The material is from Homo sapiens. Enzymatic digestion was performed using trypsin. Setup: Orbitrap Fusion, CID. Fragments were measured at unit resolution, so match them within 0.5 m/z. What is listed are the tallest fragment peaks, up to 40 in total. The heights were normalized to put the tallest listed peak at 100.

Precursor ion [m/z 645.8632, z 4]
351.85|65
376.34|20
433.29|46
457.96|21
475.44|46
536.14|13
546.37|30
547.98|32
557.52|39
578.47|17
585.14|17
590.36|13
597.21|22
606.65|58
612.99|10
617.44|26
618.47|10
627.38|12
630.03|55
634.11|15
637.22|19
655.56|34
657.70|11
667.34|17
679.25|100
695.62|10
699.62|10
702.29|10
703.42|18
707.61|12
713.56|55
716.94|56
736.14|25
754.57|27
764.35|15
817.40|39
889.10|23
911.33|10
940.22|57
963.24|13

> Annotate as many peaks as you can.
376.34: y1 +K[TMT6plex], 433.29: y2 +G, 546.37: y3 +L, 617.44: y4 +A, 764.35: y5 +F, 911.33: y6 +F, 578.47: y8(2+) +PF, 940.22: y14(2+), 627.38: y14(3+), 702.29: b2 +[TMT6plex]-K[TMT6plex]D, 351.85: b2(2+), 457.96: b4(2+) +PD, 713.56: b8(2+), 557.52: b10(3+) +PF, 606.65: b11(3+) +F, 655.56: b12(3+) +F, 679.25: b13(3+) +A, 716.94: b14(3+) +L, 618.47: y4 isotope

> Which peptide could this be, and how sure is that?
[TMT6plex]-K[TMT6plex]DPDINM[Oxidation]HPFFFALGK[TMT6plex]
Confidence: 99%

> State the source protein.
Acyl-CoA (8-3)-desaturase (FADS1, O60427), residues 228 to 243.